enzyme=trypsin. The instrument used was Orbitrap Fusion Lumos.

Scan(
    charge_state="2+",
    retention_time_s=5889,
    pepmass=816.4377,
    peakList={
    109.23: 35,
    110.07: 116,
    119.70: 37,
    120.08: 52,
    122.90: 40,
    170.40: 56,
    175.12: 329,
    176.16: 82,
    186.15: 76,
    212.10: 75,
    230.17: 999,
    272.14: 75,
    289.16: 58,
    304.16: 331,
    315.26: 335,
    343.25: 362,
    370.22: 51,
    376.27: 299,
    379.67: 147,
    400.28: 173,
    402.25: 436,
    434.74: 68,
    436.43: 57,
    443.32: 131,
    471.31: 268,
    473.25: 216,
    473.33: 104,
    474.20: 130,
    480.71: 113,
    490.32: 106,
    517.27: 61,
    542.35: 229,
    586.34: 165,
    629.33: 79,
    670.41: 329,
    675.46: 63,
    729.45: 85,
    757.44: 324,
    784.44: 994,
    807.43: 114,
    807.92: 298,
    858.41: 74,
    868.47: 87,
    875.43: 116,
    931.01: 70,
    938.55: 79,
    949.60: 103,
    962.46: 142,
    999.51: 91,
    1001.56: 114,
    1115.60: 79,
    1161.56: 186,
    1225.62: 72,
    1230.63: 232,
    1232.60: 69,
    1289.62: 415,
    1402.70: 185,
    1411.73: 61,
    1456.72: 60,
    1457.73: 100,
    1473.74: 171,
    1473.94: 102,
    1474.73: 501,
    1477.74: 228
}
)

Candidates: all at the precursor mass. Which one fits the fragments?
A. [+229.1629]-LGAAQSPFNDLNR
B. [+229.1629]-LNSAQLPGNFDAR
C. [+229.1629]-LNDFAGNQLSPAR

Result: A, [+229.1629]-LGAAQSPFNDLNR. Matched b and y ions stand at 18 for A, 3 for B and 3 for C.

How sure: confident, 99%
Annotated peaks: whole tag = 230.17, y3 = 402.25, y12 = 1289.62, b1 = 343.25, a1 = 315.26, b5 = 670.41, y1 = 175.12, b6 = 757.44, precursor-17(2+) = 807.92, b3 = 471.31, b10 = 1230.63, b4 = 542.35, y10 = 1161.56, b2 = 400.28, y8 = 962.46, a3 = 443.32, int. PFND = 474.20, y7 = 875.43, precursor-18(2+) = 807.43, b8 = 1001.56, a6 = 729.45, b9 = 1115.60, y2-17 = 272.14, y7-17 = 858.41, y11 = 1232.60, y4 = 517.27, y2 = 289.16, imm. F = 120.08